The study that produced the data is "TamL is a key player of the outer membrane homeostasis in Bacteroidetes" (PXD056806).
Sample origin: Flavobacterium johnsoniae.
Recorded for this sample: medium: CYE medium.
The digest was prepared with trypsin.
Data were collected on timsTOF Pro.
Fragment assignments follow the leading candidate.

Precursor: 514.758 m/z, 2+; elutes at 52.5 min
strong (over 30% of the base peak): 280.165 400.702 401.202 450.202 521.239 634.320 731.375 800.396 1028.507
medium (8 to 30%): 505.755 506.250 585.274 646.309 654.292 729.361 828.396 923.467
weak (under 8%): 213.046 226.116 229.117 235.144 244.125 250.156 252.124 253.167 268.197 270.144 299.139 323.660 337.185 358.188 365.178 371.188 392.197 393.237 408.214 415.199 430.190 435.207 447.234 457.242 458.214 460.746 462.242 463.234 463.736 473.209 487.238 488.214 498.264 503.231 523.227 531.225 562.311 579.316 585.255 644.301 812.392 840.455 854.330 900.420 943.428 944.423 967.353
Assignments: 450.20 is y4, 521.24 is y5, 634.32 is y6, 731.38 is y7, 800.40 is y8, 400.70 is y8++, 457.24 is y9++, 229.12 is b2, 579.32 is b6, 244.13 is y2-H2O, 503.23 is y5-H2O, 270.14 is a3, 505.76 is prec-H2O++, 506.25 is prec-NH3++, 1028.51 is prec, 280.17 is int LS[Dehydrated]P, 585.27 is int PLAGMD
Interpretation: DLS[Dehydrated]PLAGMDK
How sure: 90%
Modified residues: dehydration on S3 | Molecular formula: C44H73N11O15S | Calculated monoisotopic mass: 1027.5008 Da | Explained intensity: 70% | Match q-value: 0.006 | Protein: Small ribosomal subunit protein uS3 (rpsC, A5FMZ4) | Organism: Flavobacterium johnsoniae | Stretches of unproven order: G7-K10